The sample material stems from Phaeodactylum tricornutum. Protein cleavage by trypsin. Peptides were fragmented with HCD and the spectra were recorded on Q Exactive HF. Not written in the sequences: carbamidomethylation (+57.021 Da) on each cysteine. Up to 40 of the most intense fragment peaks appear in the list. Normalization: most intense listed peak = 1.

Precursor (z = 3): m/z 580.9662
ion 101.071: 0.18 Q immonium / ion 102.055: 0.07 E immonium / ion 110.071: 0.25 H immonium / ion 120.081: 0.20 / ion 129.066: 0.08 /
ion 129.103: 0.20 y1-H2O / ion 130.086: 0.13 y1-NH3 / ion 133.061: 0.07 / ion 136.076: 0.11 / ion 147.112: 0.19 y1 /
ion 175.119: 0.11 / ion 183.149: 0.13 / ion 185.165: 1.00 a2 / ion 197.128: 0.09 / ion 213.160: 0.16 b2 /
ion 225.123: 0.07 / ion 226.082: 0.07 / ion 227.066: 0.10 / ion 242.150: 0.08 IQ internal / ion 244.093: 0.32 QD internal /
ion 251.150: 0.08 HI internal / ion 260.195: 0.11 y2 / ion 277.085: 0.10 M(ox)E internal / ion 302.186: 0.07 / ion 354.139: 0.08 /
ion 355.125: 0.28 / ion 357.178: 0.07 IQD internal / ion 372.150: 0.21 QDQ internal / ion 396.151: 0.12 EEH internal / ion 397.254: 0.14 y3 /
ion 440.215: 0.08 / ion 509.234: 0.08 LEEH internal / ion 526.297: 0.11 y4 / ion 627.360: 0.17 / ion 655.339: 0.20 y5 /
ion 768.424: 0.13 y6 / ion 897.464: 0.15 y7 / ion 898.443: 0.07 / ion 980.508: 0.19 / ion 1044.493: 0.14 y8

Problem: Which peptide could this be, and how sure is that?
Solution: VIQDQIM(ox)ELEEHIK 99%

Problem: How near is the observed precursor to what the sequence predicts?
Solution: The computed m/z is 580.9661; the error is therefore +0.2 ppm.

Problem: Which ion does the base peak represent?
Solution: That's a2 at m/z 185.165, in other words the first 2 residues (VI), charge 1+, minus CO.